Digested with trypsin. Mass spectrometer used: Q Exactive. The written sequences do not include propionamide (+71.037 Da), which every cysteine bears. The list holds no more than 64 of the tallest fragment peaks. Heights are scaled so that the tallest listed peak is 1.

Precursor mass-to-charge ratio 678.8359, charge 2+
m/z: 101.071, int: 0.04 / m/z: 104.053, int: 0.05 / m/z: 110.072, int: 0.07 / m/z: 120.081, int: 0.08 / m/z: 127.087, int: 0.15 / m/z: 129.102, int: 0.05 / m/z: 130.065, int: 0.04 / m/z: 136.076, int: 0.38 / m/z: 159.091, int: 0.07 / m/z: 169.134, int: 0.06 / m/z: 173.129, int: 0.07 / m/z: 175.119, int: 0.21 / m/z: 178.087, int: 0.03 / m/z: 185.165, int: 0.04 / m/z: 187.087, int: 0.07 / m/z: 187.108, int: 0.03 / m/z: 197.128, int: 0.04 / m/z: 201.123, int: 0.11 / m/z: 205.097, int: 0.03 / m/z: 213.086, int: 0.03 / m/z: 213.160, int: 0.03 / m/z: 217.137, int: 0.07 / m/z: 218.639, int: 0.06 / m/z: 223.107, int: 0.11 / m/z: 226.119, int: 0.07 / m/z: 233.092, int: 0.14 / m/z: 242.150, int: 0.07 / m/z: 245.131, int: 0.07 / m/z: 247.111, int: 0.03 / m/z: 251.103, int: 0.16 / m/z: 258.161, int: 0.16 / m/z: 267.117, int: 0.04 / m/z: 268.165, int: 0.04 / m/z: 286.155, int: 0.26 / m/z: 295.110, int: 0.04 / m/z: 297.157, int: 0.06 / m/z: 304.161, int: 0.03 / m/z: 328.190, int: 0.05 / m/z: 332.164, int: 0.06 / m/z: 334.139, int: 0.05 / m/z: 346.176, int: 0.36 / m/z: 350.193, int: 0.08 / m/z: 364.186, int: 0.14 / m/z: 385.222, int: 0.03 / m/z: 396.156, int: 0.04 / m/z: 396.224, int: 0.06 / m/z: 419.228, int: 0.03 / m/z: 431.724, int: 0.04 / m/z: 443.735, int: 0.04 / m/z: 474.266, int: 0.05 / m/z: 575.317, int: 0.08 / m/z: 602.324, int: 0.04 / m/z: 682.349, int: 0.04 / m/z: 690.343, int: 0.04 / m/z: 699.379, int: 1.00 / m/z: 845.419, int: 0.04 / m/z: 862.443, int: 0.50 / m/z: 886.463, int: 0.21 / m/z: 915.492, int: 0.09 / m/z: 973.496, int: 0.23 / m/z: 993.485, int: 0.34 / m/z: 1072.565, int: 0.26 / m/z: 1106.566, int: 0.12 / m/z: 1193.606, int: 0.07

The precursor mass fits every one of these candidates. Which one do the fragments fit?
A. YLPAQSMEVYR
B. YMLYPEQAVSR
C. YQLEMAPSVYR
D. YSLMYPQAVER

D, peptide YSLMYPQAVER. Matched fragment ions of the b and y series: 2 for A, 3 for B, 2 for C and 13 for D.

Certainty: 0.99
Fragment ions: y1 +R = 175.119, y2 +E = 304.161, y4 +AV = 474.266, y5 +Q = 602.324, y6 +P = 699.379, y6(2+) = 350.193, y7 +Y = 862.443, y7(2+) = 431.724, y8 +M = 993.485, y9 +L = 1106.566, y10 +S = 1193.606, b2 +YS = 251.103, b3 +L = 364.186, y2-H2O = 286.155, y3-H2O = 385.222, y6-NH3 = 682.349, y7-NH3 = 845.419, b2-H2O = 233.092, b3-H2O = 346.176, a2 = 223.107, int. SL-CO = 173.129, int. SL = 201.123, int. LM-CO = 217.137, int. PQ = 226.119, int. LM = 245.131, int. MY-CO = 267.117, int. MY = 295.110, int. PQA = 297.157, int. SLM = 332.164, int. PQAV = 396.224, immonium Q = 101.071, immonium M = 104.053, immonium Y = 136.076
Probably mixed in: VWVSPVDATVER (2+, m/z 679.36): y5 = 575.317, y6 = 690.343, y8 = 886.463, y9 = 973.496, y10 = 1072.565